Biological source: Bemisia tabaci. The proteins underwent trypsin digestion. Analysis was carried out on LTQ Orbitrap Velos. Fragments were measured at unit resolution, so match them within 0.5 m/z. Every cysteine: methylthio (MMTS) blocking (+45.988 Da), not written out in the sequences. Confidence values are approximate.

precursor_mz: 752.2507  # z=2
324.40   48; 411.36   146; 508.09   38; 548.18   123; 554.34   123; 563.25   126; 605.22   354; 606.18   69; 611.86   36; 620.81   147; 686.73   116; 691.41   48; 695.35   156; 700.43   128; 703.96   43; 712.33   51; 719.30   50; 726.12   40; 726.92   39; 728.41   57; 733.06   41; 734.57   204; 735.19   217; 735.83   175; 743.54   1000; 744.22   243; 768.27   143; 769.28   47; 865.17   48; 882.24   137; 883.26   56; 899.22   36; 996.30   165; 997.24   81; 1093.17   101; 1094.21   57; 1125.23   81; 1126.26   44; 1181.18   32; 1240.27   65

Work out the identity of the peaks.
y3 411.36, b4 508.09, y4 548.18, y9-H2O^2 554.34, y9^2 563.25, y5 605.22, y5 iso1 606.18, y10^2 620.81, y11^2 695.35, b6-NH3 719.30, parent-H2O^2 743.54, y6 768.27, y6 iso1 769.28, y7-NH3 865.17, y7 882.24, y7 iso1 883.26, b7 899.22, y8 996.30, y8 iso1 997.24, b9 1093.17, b9 iso1 1094.21, y9 1125.23, y9 iso1 1126.26, y10 1240.27

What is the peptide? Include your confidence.
* NCDENNYGHSCR (confidence 99%)

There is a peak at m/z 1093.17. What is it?
That's b9 at m/z 1093.17, in other words the first 9 residues (NCDENNYGH), charge 1+.

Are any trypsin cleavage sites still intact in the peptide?
Missed sites: 0.